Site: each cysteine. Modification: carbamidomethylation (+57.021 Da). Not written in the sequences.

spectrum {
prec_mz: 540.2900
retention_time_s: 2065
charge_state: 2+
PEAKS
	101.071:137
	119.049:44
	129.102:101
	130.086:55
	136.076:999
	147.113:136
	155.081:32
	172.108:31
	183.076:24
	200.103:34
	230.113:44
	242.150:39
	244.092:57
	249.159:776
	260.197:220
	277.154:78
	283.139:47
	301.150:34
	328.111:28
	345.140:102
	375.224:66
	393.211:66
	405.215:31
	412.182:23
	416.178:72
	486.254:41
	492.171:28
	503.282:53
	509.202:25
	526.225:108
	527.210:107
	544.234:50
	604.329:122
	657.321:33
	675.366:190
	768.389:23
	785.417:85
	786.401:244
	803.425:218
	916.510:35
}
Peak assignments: [(147.113, "y1 +K"), (260.197, "y2 +I"), (375.224, "y3 +D"), (503.282, "y4 +Q"), (604.329, "y5 +T"), (675.366, "y6 +A"), (803.425, "y7 +Q"), (916.510, "y8 +I"), (277.154, "b2 +YI"), (405.215, "b3 +Q"), (129.102, "y1-H2O"), (130.086, "y1-NH3"), (486.254, "y4-NH3"), (785.417, "y7-H2O"), (786.401, "y7-NH3"), (393.211, "y7-H2O^2"), (249.159, "a2"), (172.108, "internal QA-CO"), (200.103, "internal QA"), (230.113, "internal TQ"), (242.150, "internal IQ"), (244.092, "internal QD"), (283.139, "internal QAT-H2O"), (301.150, "internal QAT"), (345.140, "internal TQD"), (416.178, "internal ATQD"), (101.071, "imm Q"), (136.076, "imm Y")]
Call: YIQATQDIK
P(correct): 0.99
Matched intensity: 89%; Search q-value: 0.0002; From protein: Photosystem I reaction center subunit III (D9Q98_006041, A0A9D4TWZ9); Position in protein: 181-189; Organism: Chlorella vulgaris; Order not fixed by the main ion series: none

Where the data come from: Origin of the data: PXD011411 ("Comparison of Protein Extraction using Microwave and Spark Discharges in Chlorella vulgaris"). Sample species: Chlorella vulgaris. Digestion enzyme: trypsin. Mass spectrometer: Q Exactive. Fragmentation method: HCD.